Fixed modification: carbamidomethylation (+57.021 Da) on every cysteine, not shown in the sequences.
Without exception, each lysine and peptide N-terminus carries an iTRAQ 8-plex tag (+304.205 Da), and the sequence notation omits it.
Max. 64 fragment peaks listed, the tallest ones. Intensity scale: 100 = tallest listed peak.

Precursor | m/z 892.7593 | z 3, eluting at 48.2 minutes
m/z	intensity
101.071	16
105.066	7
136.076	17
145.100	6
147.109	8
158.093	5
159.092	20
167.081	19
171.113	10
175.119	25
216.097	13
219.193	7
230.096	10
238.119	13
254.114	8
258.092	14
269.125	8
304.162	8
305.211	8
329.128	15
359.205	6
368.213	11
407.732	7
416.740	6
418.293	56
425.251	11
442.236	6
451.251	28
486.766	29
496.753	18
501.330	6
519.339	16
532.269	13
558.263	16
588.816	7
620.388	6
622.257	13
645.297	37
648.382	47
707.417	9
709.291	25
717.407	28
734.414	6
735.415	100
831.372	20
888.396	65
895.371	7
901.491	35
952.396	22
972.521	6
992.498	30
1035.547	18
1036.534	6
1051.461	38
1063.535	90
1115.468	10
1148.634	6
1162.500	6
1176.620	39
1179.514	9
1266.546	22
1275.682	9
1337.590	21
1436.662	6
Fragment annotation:
- y1, 175.119
- y2, 304.162
- y5, 622.257
- y6, 709.291
- y7, 895.371
- y8, 952.396
- y9, 1115.468
- b1, 418.293
- b2, 519.339
- b3, 648.382
- b4, 735.415
- b6, 992.498
- b7, 1063.535
- b8, 1176.620
- b9, 1275.682
- y1-NH3, 158.093
- y5-CH4SO, 558.263
- y7-CH4SO, 831.372
- y8-CH4SO, 888.396
- y9-CH4SO, 1051.461
- y10-CH4SO, 1179.514
- y11-CH4SO, 1266.546
- y12-CH4SO, 1337.590
- b2-H2O, 501.330
- b4-H2O, 717.407
- a3, 620.388
- a4, 707.417
- a7, 1035.547
- internal VA, 171.113
- internal SQ, 216.097
- internal PC-CO, 230.096
- internal PC, 258.092
- internal PCA, 329.128
- immonium Q, 101.071
- immonium Y, 136.076
- immonium W, 159.092
- whole tag, 305.211
What it could be: {"LTESPCALVASQYGWSGNM[Oxidation]ER": 0.99}
Modified residues: oxidation on M19
Formula: C107[13C]7H178N31[15N]O38S2
Mass error: -2.5 ppm
Bond coverage: 15 of 20
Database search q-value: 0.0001
Protein match: Endoplasmin (HSP90B1, A0A452E1J7)
Location: 640-660
Order taken from the database: P5-C6, A10-Q12, G17-M19

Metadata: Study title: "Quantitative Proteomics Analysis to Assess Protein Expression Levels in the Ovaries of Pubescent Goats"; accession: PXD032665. Taxon: Capra hircus. Conditions of this sample: strain: Anhui white goat; material: ovary; itraq mix: prepubertal and pubertal ovaries. Proteins were subjected to digestion with trypsin. Recorded on Q Exactive HF.